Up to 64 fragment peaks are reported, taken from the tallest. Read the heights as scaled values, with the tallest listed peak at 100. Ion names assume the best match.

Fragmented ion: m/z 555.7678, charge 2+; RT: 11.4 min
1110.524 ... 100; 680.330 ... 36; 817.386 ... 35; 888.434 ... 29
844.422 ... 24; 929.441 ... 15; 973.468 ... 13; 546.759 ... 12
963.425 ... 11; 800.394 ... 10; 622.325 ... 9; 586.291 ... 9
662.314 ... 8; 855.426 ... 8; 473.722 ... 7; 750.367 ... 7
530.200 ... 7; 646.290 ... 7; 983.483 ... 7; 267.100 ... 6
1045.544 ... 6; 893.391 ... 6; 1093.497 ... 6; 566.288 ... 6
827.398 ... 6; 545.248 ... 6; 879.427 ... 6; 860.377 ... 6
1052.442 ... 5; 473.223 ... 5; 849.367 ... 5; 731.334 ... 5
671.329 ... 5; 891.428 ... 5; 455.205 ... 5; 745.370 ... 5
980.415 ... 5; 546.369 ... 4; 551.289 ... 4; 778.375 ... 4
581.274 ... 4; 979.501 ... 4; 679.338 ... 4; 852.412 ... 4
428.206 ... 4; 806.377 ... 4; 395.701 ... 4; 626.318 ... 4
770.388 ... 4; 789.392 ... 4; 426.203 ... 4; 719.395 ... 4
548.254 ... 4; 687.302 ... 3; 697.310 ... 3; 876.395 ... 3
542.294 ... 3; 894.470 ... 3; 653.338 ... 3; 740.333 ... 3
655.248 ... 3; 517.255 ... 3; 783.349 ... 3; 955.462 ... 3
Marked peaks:
545.248	y5
646.290	y6 +T
745.370	y7 +V
844.422	y8 +V
973.468	y9 +E
267.100	b2 +HE
566.288	b5 +VVT
680.330	b6 +N
817.386	b7 +H
888.434	b8 +A
473.223	b9^2 +G
827.398	y8-17
955.462	y9-18
662.314	b6-18
789.392	a7
546.759	parent-18^2
1110.524	parent
Best hit: HEVVTNHAGF (almost certain, 99%)
Mods: none
Share of listed intensity explained: 55%
Bond coverage: 9 of 9
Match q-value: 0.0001
Protein's organism: Homo sapiens
Measured neutral mass: 1109.521 Da
Stretches of unproven order: none

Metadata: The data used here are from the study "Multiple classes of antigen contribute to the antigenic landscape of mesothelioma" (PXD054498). Taxonomy: Homo sapiens. Conditions of this sample: material: pleural effusion cells; clinical group: epithelioid malignant pleural mesothelioma; extract: HLA class I peptides (W6/32 immunoprecipitation). No protease was added before measurement. Measured on Bruker Daltonics timsTOF series.